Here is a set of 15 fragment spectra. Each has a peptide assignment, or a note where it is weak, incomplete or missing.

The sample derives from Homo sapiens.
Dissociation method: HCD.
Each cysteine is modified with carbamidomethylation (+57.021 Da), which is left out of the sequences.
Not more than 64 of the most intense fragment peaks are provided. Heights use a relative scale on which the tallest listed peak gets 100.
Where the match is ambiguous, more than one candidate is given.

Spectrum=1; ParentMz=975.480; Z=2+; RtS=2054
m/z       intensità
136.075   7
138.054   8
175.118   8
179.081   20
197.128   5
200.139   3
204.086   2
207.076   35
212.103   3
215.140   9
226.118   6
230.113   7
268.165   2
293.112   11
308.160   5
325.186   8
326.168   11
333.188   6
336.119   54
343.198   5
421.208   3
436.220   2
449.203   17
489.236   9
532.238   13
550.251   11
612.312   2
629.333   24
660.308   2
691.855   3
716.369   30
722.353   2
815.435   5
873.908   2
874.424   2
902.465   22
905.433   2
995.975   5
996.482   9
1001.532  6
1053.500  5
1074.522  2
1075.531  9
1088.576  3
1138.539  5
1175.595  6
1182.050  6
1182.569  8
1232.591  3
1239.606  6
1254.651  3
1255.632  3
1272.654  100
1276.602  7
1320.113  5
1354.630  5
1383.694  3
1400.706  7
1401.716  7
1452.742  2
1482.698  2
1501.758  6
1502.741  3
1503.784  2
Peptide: (carb)-YELTQPSSVSVSPGQTAR
Posterior probability: 99%
Bond coverage: 13 of 17
Taxon: Homo sapiens
Peak annotations:
m/z 175.118: y1
m/z 629.333: y6
m/z 716.369: y7
m/z 815.435: y8
m/z 902.465: y9
m/z 1001.532: y10
m/z 1088.576: y11
m/z 1175.595: y12
m/z 1272.654: y13
m/z 1400.706: y14
m/z 1501.758: y15
m/z 207.076: b1
m/z 336.119: b2
m/z 449.203: b3
m/z 550.251: b4
m/z 612.312: y6-17
m/z 1254.651: y13-18
m/z 1255.632: y13-17
m/z 1383.694: y14-17
m/z 691.855: y14-18^2+
m/z 532.238: b4-18
m/z 179.081: a1
m/z 421.208: a3
m/z 197.128: int LT-18
m/z 212.103: int TQ-18
m/z 215.140: int LT
m/z 226.118: int QP
m/z 230.113: int TQ
m/z 325.186: int LTQ-18
m/z 343.198: int LTQ
m/z 136.075: Y immonium
m/z 1401.716: y14 13C

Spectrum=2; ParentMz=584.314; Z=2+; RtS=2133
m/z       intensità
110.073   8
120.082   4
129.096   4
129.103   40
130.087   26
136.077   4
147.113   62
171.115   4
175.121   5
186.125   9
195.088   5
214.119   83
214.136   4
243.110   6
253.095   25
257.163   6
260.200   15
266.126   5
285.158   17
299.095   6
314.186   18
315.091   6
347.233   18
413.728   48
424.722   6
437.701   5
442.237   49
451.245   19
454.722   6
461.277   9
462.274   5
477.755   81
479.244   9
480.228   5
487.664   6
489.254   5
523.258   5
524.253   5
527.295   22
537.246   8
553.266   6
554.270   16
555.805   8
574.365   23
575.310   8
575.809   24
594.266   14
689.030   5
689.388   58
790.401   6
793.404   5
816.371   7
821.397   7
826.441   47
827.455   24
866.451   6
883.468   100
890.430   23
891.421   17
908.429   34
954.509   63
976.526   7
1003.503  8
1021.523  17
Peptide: GGVAGHDLNSLK
Posterior probability: 99%
Bond coverage: 11 of 11
Taxon: Homo sapiens
Peak annotations:
m/z 147.113: y1
m/z 260.200: y2
m/z 347.233: y3
m/z 461.277: y4
m/z 574.365: y5
m/z 689.388: y6
m/z 826.441: y7
m/z 413.728: y7^2+
m/z 883.468: y8
m/z 442.237: y8^2+
m/z 954.509: y9
m/z 477.755: y9^2+
m/z 527.295: y10^2+
m/z 555.805: y11^2+
m/z 214.119: b3
m/z 285.158: b4
m/z 479.244: b6
m/z 594.266: b7
m/z 821.397: b9
m/z 908.429: b10
m/z 454.722: b10^2+
m/z 1021.523: b11
m/z 129.103: y1-18
m/z 130.087: y1-17
m/z 866.451: y8-17
m/z 890.430: b10-18
m/z 1003.503: b11-18
m/z 186.125: a3
m/z 257.163: a4
m/z 451.245: a6
m/z 793.404: a9
m/z 575.310: parent-18^2+
m/z 575.809: parent-17^2+
m/z 171.115: int VA
m/z 195.088: int GH
m/z 253.095: int HD
m/z 266.126: int AGH
m/z 110.073: H immonium

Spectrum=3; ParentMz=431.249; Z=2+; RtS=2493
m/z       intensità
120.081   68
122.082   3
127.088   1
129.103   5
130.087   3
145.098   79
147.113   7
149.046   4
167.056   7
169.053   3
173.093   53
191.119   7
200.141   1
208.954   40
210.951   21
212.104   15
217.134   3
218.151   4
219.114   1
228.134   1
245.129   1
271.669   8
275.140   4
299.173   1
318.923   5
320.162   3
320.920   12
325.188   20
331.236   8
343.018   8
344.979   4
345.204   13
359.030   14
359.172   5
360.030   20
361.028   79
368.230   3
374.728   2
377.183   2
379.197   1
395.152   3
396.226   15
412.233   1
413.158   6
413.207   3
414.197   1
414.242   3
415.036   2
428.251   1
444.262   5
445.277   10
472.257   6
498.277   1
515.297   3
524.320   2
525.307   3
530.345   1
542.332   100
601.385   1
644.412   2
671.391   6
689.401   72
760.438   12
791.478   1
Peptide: TAFPNLAK
Posterior probability: 99%
Bond coverage: 7 of 7
Taxon: Homo sapiens
Peak annotations:
m/z 147.113: y1
m/z 218.151: y2
m/z 331.236: y3
m/z 445.277: y4
m/z 542.332: y5
m/z 271.669: y5^2+
m/z 689.401: y6
m/z 345.204: y6^2+
m/z 760.438: y7
m/z 173.093: b2
m/z 320.162: b3
m/z 129.103: y1-18
m/z 130.087: y1-17
m/z 200.141: y2-18
m/z 428.251: y4-17
m/z 525.307: y5-17
m/z 145.098: a2
m/z 191.119: int AF-28
m/z 212.104: int PN
m/z 217.134: int FP-28
m/z 219.114: int AF
m/z 228.134: int NL
m/z 245.129: int FP
m/z 299.173: int NLA
m/z 325.188: int PNL
m/z 359.172: int FPN
m/z 396.226: int PNLA
m/z 472.257: int FPNL
m/z 120.081: F immonium

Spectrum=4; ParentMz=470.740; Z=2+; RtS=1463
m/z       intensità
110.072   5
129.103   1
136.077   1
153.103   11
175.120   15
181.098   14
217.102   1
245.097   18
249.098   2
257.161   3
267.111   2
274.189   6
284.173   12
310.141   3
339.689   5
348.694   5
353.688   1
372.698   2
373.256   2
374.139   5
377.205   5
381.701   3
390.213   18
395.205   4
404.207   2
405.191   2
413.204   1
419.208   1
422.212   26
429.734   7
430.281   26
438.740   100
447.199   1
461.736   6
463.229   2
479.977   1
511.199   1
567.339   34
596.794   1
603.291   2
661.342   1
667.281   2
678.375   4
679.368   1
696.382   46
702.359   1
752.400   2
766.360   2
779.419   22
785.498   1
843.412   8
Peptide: PM(ox)EHGVVR
Posterior probability: 99%
Bond coverage: 7 of 7
Taxon: Homo sapiens
Peak annotations:
m/z 175.120: y1
m/z 274.189: y2
m/z 373.256: y3
m/z 430.281: y4
m/z 567.339: y5
m/z 284.173: y5^2+
m/z 696.382: y6
m/z 348.694: y6^2+
m/z 843.412: y7
m/z 422.212: y7^2+
m/z 245.097: b2
m/z 374.139: b3
m/z 511.199: b4
m/z 766.360: b7
m/z 257.161: y2-17
m/z 678.375: y6-18
m/z 339.689: y6-18^2+
m/z 779.419: y7-64
m/z 390.213: y7-64^2+
m/z 413.204: y7-18^2+
m/z 181.098: b2-64
m/z 310.141: b3-64
m/z 447.199: b4-64
m/z 603.291: b6-64
m/z 702.359: b7-64
m/z 217.102: a2
m/z 438.740: parent-64^2+
m/z 461.736: parent-18^2+
m/z 249.098: int EH-18
m/z 267.111: int EH
m/z 110.072: H immonium

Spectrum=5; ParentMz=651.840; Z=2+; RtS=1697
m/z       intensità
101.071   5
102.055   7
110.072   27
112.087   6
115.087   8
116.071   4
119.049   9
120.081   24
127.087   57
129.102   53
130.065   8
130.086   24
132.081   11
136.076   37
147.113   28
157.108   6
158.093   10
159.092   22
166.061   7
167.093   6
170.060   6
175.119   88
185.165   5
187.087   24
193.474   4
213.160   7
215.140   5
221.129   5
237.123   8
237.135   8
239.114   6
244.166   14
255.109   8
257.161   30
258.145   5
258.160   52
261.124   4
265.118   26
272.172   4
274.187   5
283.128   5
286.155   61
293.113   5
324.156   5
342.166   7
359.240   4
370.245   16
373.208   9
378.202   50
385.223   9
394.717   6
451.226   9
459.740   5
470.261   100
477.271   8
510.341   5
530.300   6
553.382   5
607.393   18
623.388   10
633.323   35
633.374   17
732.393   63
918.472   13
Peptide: (ac)-DKVWVYPPEK
Posterior probability: 95%
Bond coverage: 6 of 9
Taxon: Homo sapiens
Peak annotations:
m/z 147.113: y1
m/z 373.208: y3
m/z 470.261: y4
m/z 633.323: y5
m/z 732.393: y6
m/z 918.472: y7
m/z 459.740: y7^2+
m/z 129.102: y1-18
m/z 130.086: y1-17
m/z 451.226: y7-17^2+
m/z 258.145: a2
m/z 324.156: int PPE
m/z 385.223: int VWV
m/z 102.055: E immonium
m/z 136.076: Y immonium
m/z 159.092: W immonium

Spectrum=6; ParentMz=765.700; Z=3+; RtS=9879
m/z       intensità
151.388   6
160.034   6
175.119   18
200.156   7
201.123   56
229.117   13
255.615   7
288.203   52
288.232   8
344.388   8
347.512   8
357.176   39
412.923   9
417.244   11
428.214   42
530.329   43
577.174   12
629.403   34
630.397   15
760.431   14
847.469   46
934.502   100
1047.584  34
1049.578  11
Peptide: LQ(deam)AICGISCDELSSMVLELR
Posterior probability: 60%
Next best: LQAICGISCDELSSMVLELR via the M+1 peak (25%)
Taxon: Homo sapiens
Peak annotations (first sequence):
m/z 175.119: y1
m/z 288.203: y2
m/z 417.244: y3
m/z 530.329: y4
m/z 629.403: y5
m/z 760.431: y6
m/z 847.469: y7
m/z 934.502: y8
m/z 1047.584: y9
m/z 201.123: int IS

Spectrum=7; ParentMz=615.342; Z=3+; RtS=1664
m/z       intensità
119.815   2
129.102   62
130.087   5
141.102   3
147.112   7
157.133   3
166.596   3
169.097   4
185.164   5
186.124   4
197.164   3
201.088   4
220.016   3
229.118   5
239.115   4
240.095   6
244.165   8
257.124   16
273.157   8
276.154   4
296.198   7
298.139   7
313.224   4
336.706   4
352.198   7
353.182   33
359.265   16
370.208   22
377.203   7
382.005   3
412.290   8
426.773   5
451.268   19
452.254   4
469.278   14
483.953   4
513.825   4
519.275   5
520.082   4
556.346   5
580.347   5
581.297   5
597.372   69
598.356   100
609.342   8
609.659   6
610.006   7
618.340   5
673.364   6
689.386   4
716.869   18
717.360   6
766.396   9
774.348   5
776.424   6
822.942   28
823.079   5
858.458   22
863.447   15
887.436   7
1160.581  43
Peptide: KALVSGKPAESSAVAATEK
Posterior probability: 99%
Bond coverage: 16 of 18
Taxon: Homo sapiens
Peak annotations:
m/z 147.112: y1
m/z 276.154: y2
m/z 377.203: y3
m/z 519.275: y5
m/z 618.340: y6
m/z 689.386: y7
m/z 776.424: y8
m/z 863.447: y9
m/z 1160.581: y12
m/z 673.364: y14^2+
m/z 716.869: y15^2+
m/z 766.396: y16^2+
m/z 822.942: y17^2+
m/z 858.458: y18^2+
m/z 313.224: b3
m/z 412.290: b4
m/z 556.346: b6
m/z 426.773: b9^2+
m/z 129.102: y1-18
m/z 130.087: y1-17
m/z 296.198: b3-17
m/z 609.342: parent-18^3+
m/z 609.659: parent-17^3+
m/z 273.157: int SGK
m/z 298.139: int PAE
m/z 370.208: int SGKP

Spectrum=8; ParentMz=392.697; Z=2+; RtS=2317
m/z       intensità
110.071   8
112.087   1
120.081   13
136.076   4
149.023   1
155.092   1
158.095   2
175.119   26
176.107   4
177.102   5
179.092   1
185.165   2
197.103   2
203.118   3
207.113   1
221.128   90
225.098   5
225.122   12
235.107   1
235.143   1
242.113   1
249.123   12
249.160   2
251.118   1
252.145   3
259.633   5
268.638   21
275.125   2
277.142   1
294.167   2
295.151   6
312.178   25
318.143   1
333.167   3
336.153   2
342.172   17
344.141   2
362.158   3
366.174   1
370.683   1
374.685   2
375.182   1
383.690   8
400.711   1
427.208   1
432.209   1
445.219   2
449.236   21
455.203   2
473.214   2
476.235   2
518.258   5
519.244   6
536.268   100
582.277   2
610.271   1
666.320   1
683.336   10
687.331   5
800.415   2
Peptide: TFSHHR
Posterior probability: 98%
Bond coverage: 5 of 5
Peak annotations:
m/z 175.119: y1
m/z 312.178: y2
m/z 449.236: y3
m/z 536.268: y4
m/z 268.638: y4^2+
m/z 683.336: y5
m/z 342.172: y5^2+
m/z 249.123: b2
m/z 336.153: b3
m/z 473.214: b4
m/z 610.271: b5
m/z 158.095: y1-17
m/z 294.167: y2-18
m/z 295.151: y2-17
m/z 432.209: y3-17
m/z 518.258: y4-18
m/z 519.244: y4-17
m/z 259.633: y4-18^2+
m/z 333.167: y5-18^2+
m/z 318.143: b3-18
m/z 455.203: b4-18
m/z 221.128: a2
m/z 445.219: a4
m/z 582.277: a5
m/z 383.690: parent-18^2+
m/z 197.103: int SH-28
m/z 207.113: int FS-28
m/z 225.098: int SH
m/z 235.107: int FS
m/z 275.125: int HH
m/z 362.158: int SHH
m/z 110.071: H immonium
m/z 112.087: R-17 immonium
m/z 120.081: F immonium

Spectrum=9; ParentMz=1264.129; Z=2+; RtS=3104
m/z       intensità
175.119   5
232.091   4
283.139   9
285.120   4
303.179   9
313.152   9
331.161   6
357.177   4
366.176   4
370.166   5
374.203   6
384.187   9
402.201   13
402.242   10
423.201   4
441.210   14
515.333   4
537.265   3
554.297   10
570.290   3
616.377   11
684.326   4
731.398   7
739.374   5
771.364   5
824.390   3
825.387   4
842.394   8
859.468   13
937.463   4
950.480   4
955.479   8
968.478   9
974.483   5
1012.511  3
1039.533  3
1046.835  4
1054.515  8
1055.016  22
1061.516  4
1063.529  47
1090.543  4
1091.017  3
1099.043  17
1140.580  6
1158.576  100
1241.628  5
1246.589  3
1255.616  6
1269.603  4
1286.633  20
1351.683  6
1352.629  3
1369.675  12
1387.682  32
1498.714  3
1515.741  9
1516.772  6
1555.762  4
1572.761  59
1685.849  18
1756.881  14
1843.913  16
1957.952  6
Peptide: SGSVAPANSALGQTQPSDQDTLVQR
Posterior probability: 99%
Bond coverage: 21 of 24
Taxon: Homo sapiens
Peak annotations:
m/z 175.119: y1
m/z 303.179: y2
m/z 402.242: y3
m/z 515.333: y4
m/z 616.377: y5
m/z 731.398: y6
m/z 859.468: y7
m/z 974.483: y8
m/z 1061.516: y9
m/z 1158.576: y10
m/z 1286.633: y11
m/z 1387.682: y12
m/z 1515.741: y13
m/z 1572.761: y14
m/z 1685.849: y15
m/z 1756.881: y16
m/z 1843.913: y17
m/z 1957.952: y18
m/z 1063.529: y20^2+
m/z 1099.043: y21^2+
m/z 232.091: b3
m/z 331.161: b4
m/z 402.201: b5
m/z 570.290: b7
m/z 684.326: b8
m/z 771.364: b9
m/z 842.394: b10
m/z 955.479: b11
m/z 1012.511: b12
m/z 1140.580: b13
m/z 1241.628: b14
m/z 1369.675: b15
m/z 1269.603: y11-17
m/z 1498.714: y13-17
m/z 1555.762: y14-17
m/z 1054.515: y20-18^2+
m/z 1055.016: y20-17^2+
m/z 1090.543: y21-17^2+
m/z 313.152: b4-18
m/z 384.187: b5-18
m/z 824.390: b10-18
m/z 825.387: b10-17
m/z 937.463: b11-18
m/z 1351.683: b15-18
m/z 1352.629: b15-17
m/z 374.203: a5
m/z 1255.616: parent-17^2+
m/z 283.139: int PAN
m/z 441.210: int PANSA
m/z 554.297: int PANSAL

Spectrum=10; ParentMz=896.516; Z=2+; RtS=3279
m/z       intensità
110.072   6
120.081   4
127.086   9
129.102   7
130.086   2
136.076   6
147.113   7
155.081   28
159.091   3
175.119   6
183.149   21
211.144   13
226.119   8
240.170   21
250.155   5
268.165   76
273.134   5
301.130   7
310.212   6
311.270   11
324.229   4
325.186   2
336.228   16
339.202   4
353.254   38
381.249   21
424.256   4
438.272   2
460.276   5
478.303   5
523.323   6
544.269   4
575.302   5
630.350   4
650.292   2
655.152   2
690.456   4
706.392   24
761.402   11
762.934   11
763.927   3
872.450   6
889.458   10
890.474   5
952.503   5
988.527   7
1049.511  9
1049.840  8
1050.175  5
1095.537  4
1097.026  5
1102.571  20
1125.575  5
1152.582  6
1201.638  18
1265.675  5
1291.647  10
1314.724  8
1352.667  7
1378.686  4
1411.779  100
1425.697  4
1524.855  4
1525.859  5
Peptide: GPILPIVNVQSVDEAIK
Posterior probability: 99%
Bond coverage: 12 of 16
Taxon: Homo sapiens
Peak annotations:
m/z 147.113: y1
m/z 460.276: y4
m/z 575.302: y5
m/z 761.402: y7
m/z 889.458: y8
m/z 988.527: y9
m/z 1102.571: y10
m/z 1201.638: y11
m/z 1314.724: y12
m/z 1411.779: y13
m/z 706.392: y13^2+
m/z 1524.855: y14
m/z 762.934: y14^2+
m/z 155.081: b2
m/z 268.165: b3
m/z 381.249: b4
m/z 478.303: b5
m/z 690.456: b7
m/z 129.102: y1-18
m/z 130.086: y1-17
m/z 250.155: b3-18
m/z 127.086: a2
m/z 240.170: a3
m/z 353.254: a4
m/z 183.149: int PI-28
m/z 211.144: int PI
m/z 310.212: int PIV
m/z 324.229: int PIL
m/z 424.256: int PIVN
m/z 523.323: int PIVNV
m/z 1525.859: y14 13C

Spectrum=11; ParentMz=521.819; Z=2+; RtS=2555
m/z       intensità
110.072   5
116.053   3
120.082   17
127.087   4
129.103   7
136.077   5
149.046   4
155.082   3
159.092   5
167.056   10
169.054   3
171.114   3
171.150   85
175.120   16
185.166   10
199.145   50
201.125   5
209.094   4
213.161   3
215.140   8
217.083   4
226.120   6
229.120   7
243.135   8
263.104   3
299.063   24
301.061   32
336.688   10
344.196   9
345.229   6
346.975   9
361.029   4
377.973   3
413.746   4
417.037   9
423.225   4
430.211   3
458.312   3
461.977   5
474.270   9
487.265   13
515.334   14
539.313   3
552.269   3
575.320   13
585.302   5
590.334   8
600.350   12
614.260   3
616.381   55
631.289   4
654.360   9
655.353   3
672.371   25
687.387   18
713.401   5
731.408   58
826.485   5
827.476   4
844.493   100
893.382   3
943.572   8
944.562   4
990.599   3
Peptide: VVIDTGLGLR
Posterior probability: 99%
Bond coverage: 8 of 9
Taxon: Homo sapiens
Peak annotations:
m/z 175.120: y1
m/z 345.229: y3
m/z 458.312: y4
m/z 515.334: y5
m/z 616.381: y6
m/z 731.408: y7
m/z 844.493: y8
m/z 943.572: y9
m/z 199.145: b2
m/z 713.401: y7-18
m/z 826.485: y8-18
m/z 413.746: y8-18^2+
m/z 171.150: a2
m/z 171.114: int GL
m/z 185.166: int VI-28
m/z 201.125: int ID-28
m/z 213.161: int VI
m/z 217.083: int DT
m/z 229.120: int ID

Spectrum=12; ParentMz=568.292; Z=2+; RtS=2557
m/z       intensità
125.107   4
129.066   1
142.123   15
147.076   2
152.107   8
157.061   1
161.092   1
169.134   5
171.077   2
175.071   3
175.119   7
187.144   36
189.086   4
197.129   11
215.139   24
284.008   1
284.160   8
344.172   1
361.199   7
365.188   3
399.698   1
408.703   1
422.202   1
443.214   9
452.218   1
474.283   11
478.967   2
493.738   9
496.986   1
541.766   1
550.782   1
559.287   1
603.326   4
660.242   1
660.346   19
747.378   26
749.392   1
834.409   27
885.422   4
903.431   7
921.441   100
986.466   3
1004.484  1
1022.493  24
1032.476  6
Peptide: LTSSSGELWR
Posterior probability: 99%
Bond coverage: 9 of 9
Taxon: Homo sapiens
Peak annotations:
m/z 175.119: y1
m/z 361.199: y2
m/z 474.283: y3
m/z 603.326: y4
m/z 660.346: y5
m/z 747.378: y6
m/z 834.409: y7
m/z 921.441: y8
m/z 1022.493: y9
m/z 215.139: b2
m/z 344.172: y2-17
m/z 365.188: y6-18^2+
m/z 408.703: y7-18^2+
m/z 903.431: y8-18
m/z 452.218: y8-18^2+
m/z 1004.484: y9-18
m/z 197.129: b2-18
m/z 284.160: b3-18
m/z 187.144: a2
m/z 559.287: parent-18^2+
m/z 147.076: int SS-28
m/z 157.061: int SS-18
m/z 161.092: int TS-28
m/z 171.077: int TS-18
m/z 175.071: int SS
m/z 189.086: int TS

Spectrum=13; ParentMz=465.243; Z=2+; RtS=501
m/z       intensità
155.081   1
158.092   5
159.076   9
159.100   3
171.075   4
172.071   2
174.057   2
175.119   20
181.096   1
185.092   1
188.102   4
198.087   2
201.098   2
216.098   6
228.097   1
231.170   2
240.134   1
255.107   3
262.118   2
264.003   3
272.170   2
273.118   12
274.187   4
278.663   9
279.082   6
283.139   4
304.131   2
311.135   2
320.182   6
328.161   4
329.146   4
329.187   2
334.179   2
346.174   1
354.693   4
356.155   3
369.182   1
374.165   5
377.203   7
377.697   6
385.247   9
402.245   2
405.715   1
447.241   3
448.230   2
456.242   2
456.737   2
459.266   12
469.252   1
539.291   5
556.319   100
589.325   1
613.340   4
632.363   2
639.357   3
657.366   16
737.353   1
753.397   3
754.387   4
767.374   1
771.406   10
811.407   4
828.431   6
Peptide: TGNTPGQVR
Posterior probability: 99%
Bond coverage: 8 of 8
Peak annotations:
m/z 175.119: y1
m/z 274.187: y2
m/z 402.245: y3
m/z 459.266: y4
m/z 556.319: y5
m/z 278.663: y5^2+
m/z 657.366: y6
m/z 329.187: y6^2+
m/z 771.406: y7
m/z 828.431: y8
m/z 159.076: b2
m/z 273.118: b3
m/z 374.165: b4
m/z 158.092: y1-17
m/z 539.291: y5-17
m/z 639.357: y6-18
m/z 320.182: y6-18^2+
m/z 753.397: y7-18
m/z 754.387: y7-17
m/z 377.203: y7-18^2+
m/z 377.697: y7-17^2+
m/z 811.407: y8-17
m/z 405.715: y8-18^2+
m/z 255.107: b3-18
m/z 356.155: b4-18
m/z 737.353: b8-18
m/z 346.174: a4
m/z 155.081: int PG
m/z 172.071: int GN
m/z 188.102: int NT-28
m/z 198.087: int NT-18
m/z 216.098: int NT
m/z 283.139: int PGQ

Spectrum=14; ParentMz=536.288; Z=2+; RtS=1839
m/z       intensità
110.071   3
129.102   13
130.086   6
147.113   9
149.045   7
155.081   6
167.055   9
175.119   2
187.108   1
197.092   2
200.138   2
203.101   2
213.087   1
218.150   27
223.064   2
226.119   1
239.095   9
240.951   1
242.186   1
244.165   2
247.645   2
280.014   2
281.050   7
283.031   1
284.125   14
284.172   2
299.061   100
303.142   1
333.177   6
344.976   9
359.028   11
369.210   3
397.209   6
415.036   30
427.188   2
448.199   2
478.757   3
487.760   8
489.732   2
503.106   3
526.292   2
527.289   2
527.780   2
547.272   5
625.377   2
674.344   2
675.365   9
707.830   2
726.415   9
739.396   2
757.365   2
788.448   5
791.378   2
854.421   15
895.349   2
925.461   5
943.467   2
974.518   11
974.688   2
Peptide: PGEIKVDDAK
Posterior probability: 99%
Bond coverage: 9 of 9
Taxon: Homo sapiens
Peak annotations:
m/z 147.113: y1
m/z 218.150: y2
m/z 333.177: y3
m/z 448.199: y4
m/z 547.272: y5
m/z 675.365: y6
m/z 788.448: y7
m/z 974.518: y9
m/z 487.760: y9^2+
m/z 155.081: b2
m/z 284.125: b3
m/z 397.209: b4
m/z 739.396: b7
m/z 854.421: b8
m/z 925.461: b9
m/z 129.102: y1-18
m/z 130.086: y1-17
m/z 200.138: y2-18
m/z 478.757: y9-18^2+
m/z 369.210: a4
m/z 527.780: parent-17^2+

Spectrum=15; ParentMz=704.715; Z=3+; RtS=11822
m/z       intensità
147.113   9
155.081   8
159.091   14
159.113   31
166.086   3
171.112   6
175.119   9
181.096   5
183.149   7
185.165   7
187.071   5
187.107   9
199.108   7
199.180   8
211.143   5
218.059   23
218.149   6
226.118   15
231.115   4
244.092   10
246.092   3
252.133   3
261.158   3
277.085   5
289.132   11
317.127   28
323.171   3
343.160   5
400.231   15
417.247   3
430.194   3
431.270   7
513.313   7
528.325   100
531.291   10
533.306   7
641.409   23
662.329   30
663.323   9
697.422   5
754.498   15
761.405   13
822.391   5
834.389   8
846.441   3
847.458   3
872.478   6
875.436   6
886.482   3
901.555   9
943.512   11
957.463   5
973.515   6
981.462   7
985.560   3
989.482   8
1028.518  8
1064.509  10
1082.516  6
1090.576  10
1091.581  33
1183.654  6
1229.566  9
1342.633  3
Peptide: AGPPPIQDGEFTFLLPAGRK via the M+1 peak
Posterior probability: 90%
Bond coverage: 9 of 19
Taxon: Homo sapiens
Peak annotations:
m/z 147.113: y1
m/z 431.270: y4
m/z 528.325: y5
m/z 641.409: y6
m/z 754.498: y7
m/z 901.555: y8
m/z 943.512: y17^2+
m/z 226.118: b3
m/z 323.171: b4
m/z 533.306: b6
m/z 252.133: int GPP